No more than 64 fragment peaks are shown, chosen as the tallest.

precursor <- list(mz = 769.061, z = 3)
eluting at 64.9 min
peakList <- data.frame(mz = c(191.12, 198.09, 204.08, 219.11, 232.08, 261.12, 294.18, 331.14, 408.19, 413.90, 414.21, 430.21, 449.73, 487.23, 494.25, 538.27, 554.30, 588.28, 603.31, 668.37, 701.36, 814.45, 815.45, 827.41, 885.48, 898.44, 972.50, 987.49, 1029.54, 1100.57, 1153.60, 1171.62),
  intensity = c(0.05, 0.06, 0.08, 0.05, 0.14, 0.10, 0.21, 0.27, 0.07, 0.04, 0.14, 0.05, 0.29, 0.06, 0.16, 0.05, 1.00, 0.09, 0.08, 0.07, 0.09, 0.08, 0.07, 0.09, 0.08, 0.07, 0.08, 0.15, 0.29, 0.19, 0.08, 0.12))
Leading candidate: C(+57.02)AVVSAIGSAAFAAGSAFIPYFK - 99%
Mods: carbamidomethylation on C1 | Chemical formula: C108H161N25O29S | Explained intensity: 77% | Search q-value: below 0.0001 | Precursor neutral mass: 2304.161 Da
Peak labels: y2 (294.18), y4 (554.30), y6 (814.45), y7 (885.48), y8 (972.50), y9 (1029.54), y10 (1100.57), y11 (1171.62), b2 (232.08), b3 (331.14), b4 (430.21), b6 (588.28), b7 (701.36), b11 (987.49), y11-H2O (1153.60), b9-H2O (827.41), b10-H2O (898.44), a2 (204.08), AF-CO internal (191.12), AF internal (219.11), PY internal (261.12), PYF internal (408.19)

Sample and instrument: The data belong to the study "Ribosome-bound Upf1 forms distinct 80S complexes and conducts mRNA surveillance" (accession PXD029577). Organism of origin: Saccharomyces cerevisiae. The digest was prepared with trypsin.